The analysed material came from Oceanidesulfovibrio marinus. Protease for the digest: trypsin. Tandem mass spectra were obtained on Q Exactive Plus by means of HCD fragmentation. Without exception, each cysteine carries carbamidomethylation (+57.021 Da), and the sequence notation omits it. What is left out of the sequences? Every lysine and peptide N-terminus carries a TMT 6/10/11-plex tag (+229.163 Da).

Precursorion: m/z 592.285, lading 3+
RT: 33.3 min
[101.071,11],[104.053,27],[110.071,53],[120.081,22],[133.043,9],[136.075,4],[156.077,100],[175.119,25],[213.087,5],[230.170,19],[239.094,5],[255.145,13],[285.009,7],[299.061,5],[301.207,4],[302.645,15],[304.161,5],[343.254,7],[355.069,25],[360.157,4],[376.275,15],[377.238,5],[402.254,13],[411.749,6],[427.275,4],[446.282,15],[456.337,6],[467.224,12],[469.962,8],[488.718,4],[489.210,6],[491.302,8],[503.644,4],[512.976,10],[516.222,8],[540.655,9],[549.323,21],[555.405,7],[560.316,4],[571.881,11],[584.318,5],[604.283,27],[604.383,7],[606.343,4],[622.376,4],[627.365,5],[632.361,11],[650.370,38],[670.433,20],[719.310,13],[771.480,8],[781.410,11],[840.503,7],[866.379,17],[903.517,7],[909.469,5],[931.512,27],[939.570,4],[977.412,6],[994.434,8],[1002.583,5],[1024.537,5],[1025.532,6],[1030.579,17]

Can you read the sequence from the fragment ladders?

The precursor ion at m/z 592.285 carries charge 3+, so its neutral mass is 1773.833 Da.

Series: y; read from: C-terminus; start: water plus a proton (19.018):
y1 175.119: +156.101 = R
y2 304.161: +129.042 = E
y3 467.224: +163.063 = Y
y4 604.283: +137.059 = H
y5 719.310: +115.027 = D
y6 866.379: +147.069 = F
y7 994.434: +128.055 = Q
What remains between the final y ion and the whole peptide (MH+)? 780.41 = unidentified residues

b ions read from the N-terminal end; the starting point is a proton (1.007):
b1 301.207: +300.200 = A with the terminal +229.16
b2 402.254: +101.047 = T
b3 549.323: +147.069 = F
b4 650.370: +101.047 = T
b5 781.410: +131.040 = M
b6 909.469: +128.059 = Q

The spectrum matches ATFTMQFDHYER, whose calculated mass is 1773.835 Da.

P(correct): 99%
Assignments: 175.12 (y1+), 304.16 (y2+), 467.22 (y3+), 604.28 (y4+), 302.65 (y4++), 719.31 (y5+), 360.16 (y5++), 866.38 (y6+), 994.43 (y7+), 301.21 (b1+), 402.25 (b2+), 549.32 (b3+), 650.37 (b4+), 781.41 (b5+), 909.47 (b6+), 977.41 (y7-NH3+), 488.72 (y7-H2O++), 489.21 (y7-NH3++), 632.36 (b4-H2O+), 622.38 (a4+), 101.07 (imm(Q)), 104.05 (imm(M)), 110.07 (imm(H)), 120.08 (imm(F)), 136.08 (imm(Y)), 230.17 (intact tag)